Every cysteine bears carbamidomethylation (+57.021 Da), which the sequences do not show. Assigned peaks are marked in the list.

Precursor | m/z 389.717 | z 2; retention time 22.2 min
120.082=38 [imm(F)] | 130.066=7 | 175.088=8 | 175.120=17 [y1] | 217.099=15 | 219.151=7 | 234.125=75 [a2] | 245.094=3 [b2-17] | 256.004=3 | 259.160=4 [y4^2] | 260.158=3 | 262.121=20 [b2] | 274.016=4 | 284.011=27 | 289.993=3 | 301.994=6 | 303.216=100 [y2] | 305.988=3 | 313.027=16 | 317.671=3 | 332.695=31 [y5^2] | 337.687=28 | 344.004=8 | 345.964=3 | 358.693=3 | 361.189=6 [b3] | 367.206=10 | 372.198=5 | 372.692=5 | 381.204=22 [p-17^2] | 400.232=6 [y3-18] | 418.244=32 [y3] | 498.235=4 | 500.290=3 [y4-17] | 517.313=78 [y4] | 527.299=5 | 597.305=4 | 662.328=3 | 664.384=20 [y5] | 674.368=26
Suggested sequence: NFVDKR
Probability: 98%
Mods: none
Formula: C34H55N11O10
Protein's organism: Homo sapiens
Precursor neutral mass: 777.419 Da

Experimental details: Sample origin: Homo sapiens. Cleavage enzyme: trypsin. Fragmented using HCD.